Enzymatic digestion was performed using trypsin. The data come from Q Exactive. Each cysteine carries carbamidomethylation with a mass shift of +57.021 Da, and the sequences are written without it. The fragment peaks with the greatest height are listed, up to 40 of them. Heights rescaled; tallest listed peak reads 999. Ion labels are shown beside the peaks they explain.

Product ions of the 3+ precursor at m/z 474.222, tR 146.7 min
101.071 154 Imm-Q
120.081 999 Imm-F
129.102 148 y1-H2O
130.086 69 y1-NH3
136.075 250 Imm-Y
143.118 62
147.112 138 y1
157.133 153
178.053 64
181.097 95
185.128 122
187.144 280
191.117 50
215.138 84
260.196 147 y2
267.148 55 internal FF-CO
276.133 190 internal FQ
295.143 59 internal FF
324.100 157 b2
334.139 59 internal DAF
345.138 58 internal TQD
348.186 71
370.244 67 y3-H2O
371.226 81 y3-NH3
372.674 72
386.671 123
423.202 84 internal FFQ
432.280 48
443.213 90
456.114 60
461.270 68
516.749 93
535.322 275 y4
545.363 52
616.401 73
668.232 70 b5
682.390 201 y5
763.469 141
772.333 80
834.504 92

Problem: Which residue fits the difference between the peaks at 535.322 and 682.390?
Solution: Observed difference: 147.068. Matching residue: phenylalanine (F). Residue mass: 147.068.

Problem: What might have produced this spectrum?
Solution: YCTQDAFFQIK
P(correct): 0.99
Another precursor seems to contribute: IAFAITAIK (2+), giving 185.128: b2 | 432.280: y4 | 545.363: y5 | 616.401: y6 | 763.469: y7 | 834.504: y8